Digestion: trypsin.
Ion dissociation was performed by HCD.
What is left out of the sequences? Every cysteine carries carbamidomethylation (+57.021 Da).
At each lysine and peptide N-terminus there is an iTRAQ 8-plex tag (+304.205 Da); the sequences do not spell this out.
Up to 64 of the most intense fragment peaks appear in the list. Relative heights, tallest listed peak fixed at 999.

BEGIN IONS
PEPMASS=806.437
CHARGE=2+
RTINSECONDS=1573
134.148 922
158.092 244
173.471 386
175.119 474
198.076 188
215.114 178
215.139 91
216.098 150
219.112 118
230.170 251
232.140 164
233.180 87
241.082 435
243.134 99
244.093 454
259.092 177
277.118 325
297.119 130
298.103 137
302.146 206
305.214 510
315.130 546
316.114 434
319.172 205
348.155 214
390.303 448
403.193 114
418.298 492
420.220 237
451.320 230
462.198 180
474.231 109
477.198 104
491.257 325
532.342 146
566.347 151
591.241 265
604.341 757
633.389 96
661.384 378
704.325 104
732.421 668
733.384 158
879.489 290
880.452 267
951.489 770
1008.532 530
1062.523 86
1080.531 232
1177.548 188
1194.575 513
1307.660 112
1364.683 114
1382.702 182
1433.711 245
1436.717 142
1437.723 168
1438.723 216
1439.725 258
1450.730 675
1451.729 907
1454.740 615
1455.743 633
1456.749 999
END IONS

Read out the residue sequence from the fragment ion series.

The uncharged mass of the precursor at m/z 806.437 (2+) is 1610.859 Da.

y series read C-terminus first; origin at water plus a proton (19.018):
y1 175.119: +156.101 = R
y2 232.140: +57.021 = G
y3 319.172: +87.032 = S
y4 420.220: +101.048 = T
y5 491.257: +71.037 = A
y6 604.341: +113.084 = L/I
y7 733.384: +129.043 = E
y8 880.452: +147.068 = F
y9 951.489: +71.037 = A
y10 1080.531: +129.042 = E
y11 1194.575: +114.044 = N
Subtracting the last y ion from MH+: 417.29 = L/I with the terminal +304.21

From a start of one proton (1.007), the b ions read from the N-terminal end:
b1 418.298: +417.291 = L/I with the terminal +304.21
b2 532.342: +114.044 = N
b3 661.384: +129.042 = E
b4 732.421: +71.037 = A
b5 879.489: +147.068 = F
b6 1008.532: +129.043 = E

Peptide: INEAFEIATSGR | calculated mass: 1610.857 Da. Note that the steps do not separate L from I.

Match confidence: secure
Identified fragments:
y1-NH3+	158.092
y1+	175.119
y2-NH3+	215.114
int. EI-CO	215.139
int. NE-CO	216.098
int. AF	219.112
y2+	232.140
int. EI	243.134
int. NE	244.093
int. FE	277.118
int. NEA-H2O	297.119
y3-NH3+	302.146
tag ion	305.214
int. NEA	315.130
y3+	319.172
int. EAF	348.155
a1+	390.303
y4-NH3+	403.193
b1+	418.298
y4+	420.220
int. NEAF	462.198
y5-NH3+	474.231
int. EAFE	477.198
y5+	491.257
b2+	532.342
y6+	604.341
a3+	633.389
b3+	661.384
b4+	732.421
y7+	733.384
b5+	879.489
y8+	880.452
y9+	951.489
b6+	1008.532
y10-H2O+	1062.523
y10+	1080.531
y11-NH3+	1177.548
y11+	1194.575